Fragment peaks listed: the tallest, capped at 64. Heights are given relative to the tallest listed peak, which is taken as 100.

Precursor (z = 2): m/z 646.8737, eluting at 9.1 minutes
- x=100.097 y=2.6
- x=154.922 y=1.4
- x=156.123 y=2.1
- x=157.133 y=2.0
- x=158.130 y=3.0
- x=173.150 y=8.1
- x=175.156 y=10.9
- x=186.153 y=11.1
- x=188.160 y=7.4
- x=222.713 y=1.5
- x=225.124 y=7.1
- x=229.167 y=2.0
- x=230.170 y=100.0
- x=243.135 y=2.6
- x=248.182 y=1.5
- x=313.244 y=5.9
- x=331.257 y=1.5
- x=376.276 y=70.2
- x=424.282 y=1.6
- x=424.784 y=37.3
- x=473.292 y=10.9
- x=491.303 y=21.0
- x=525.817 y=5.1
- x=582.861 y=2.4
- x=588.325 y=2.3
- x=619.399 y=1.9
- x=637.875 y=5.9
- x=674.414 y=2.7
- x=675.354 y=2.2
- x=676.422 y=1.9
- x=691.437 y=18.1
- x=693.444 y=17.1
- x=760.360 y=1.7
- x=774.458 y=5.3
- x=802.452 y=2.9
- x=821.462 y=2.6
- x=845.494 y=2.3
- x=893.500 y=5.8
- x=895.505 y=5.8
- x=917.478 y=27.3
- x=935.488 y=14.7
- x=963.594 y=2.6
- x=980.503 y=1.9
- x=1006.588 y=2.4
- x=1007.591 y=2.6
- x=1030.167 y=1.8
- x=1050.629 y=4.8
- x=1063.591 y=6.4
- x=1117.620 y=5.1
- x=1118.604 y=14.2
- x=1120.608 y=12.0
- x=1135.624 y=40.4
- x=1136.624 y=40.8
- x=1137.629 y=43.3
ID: (ac)-SLSDK(tmt)DK(tmt)
Probability: 90%
PTMs: acetylation on the N-terminus, a TMT 6/10/11-plex tag on K5 and a TMT 6/10/11-plex tag on K7
Chemical formula: C50[13C]8H99N11[15N]2O19
Monoisotopic mass: 1291.7389 Da
Error: -4.7 ppm
Backbone bonds with an ion: 4 of 6
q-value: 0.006
Organism: Danio rerio
Precursor neutral mass: 1291.733 Da
Matched peaks: y1 (376.276), y2 (491.303), y4 (963.594), y5 (1050.629), y5^2 (525.817), b2 (243.135), b5 (802.452), b6 (917.478), y2-H2O (473.292), b2-H2O (225.124), a5 (774.458), p-H2O^2 (637.875), internal-DK(tmt)D (588.325), internal-SDK(tmt)D (675.354), intact tag (230.170)

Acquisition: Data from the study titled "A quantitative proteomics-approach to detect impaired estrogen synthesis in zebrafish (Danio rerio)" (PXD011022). Sampled organism(s): Danio rerio. Sample conditions: material: testis; time: 21 days exposure. enzyme=trypsin. MS instrument: Q Exactive.